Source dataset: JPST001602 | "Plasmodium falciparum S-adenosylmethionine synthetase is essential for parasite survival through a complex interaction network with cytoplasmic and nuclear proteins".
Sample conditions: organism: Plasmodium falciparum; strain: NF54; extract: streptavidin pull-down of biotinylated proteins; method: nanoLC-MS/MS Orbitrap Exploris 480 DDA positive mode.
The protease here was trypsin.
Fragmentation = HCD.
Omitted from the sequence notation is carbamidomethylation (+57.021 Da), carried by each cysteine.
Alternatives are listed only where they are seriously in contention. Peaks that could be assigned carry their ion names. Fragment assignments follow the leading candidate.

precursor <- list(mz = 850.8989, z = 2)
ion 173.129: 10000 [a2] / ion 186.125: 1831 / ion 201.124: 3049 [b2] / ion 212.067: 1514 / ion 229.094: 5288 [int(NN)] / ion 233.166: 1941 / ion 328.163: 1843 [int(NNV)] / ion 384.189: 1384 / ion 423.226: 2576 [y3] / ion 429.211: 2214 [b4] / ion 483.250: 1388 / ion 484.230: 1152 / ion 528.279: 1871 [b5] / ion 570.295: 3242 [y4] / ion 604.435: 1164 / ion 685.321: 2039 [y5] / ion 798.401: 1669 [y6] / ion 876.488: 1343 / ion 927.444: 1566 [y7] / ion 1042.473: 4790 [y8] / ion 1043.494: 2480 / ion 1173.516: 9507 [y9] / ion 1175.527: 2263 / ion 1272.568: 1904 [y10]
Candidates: {"SINNVMDEIDFFEK": "near certain, 99%"}
Modifications: none
Monoisotopic mass: 1699.7763 Da
Explained intensity: 76%
Peptide ends: one end was not made by the enzyme